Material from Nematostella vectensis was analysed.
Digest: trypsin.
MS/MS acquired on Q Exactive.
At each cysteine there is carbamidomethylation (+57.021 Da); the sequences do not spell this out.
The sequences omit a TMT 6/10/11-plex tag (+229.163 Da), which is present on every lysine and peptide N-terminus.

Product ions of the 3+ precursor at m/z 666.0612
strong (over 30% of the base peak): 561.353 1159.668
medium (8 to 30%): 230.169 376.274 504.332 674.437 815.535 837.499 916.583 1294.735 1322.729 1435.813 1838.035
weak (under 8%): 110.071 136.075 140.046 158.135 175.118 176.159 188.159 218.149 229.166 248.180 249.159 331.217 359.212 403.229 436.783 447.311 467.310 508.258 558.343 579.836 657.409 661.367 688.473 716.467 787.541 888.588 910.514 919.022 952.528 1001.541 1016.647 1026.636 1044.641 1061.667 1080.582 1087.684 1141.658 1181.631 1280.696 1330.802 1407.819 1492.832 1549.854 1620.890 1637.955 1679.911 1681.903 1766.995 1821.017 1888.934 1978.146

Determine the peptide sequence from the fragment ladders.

Precursor (3+) at m/z 666.0612: neutral mass 1995.162 Da.

Reading from the C-terminal end, the y series starts at water plus a proton (19.018):
y1 376.274: +357.256 = K(+229.16)
y2 447.311: +71.037 = A
y3 504.332: +57.021 = G
y4 561.353: +57.021 = G
y5 674.437: +113.084 = L/I
y6 837.499: +163.062 = Y
y7 952.528: +115.029 = D
y8 1080.582: +128.054 = Q
y9 1181.631: +101.049 = T
y10 1280.696: +99.065 = V
y11 1637.955: +357.259 = K(+229.16)
Going from the last y ion to the whole peptide (MH+): 358.21 = E with the terminal +229.16

We read the b series from the N-terminus, starting from a proton (1.007):
b1 359.212: +358.205 = E with the terminal +229.16
b2 716.467: +357.255 = K(+229.16)
b3 815.535: +99.068 = V
b4 916.583: +101.048 = T
b5 1044.641: +128.058 = Q
b6 1159.668: +115.027 = D
b7 1322.729: +163.061 = Y
b8 1435.813: +113.084 = L/I
b9 1492.832: +57.019 = G
b10 1549.854: +57.022 = G
b11 1620.890: +71.036 = A
Delta (MH+ - H2O - last b): 357.27 = K(+229.16)

The assignment is EKVTQDYLGGAK, and calculation gives its mass as 1995.161 Da. The ladders do not distinguish L from I.

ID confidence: almost certain
Assignments:
ion	m/z
b6	1159.668
y4	561.353
b7	1322.729
cleaved tag	230.169
y5	674.437
y6	837.499
a7	1294.735
b8	1435.813
y1	376.274
b4	916.583
y3	504.332
b3	815.535
b5	1044.641
b2	716.467
a3	787.541
imm Y	136.075
b9	1492.832
a5	1016.647
y2	447.311
y7	952.528
b1	359.212
y9	1181.631
b10	1549.854
a8	1407.819
y11	1637.955
a2	688.473
a4	888.588
y8	1080.582
y5-NH3	657.409
b6-H2O	1141.658
b11	1620.890
b5-H2O	1026.636
y10	1280.696
a1	331.217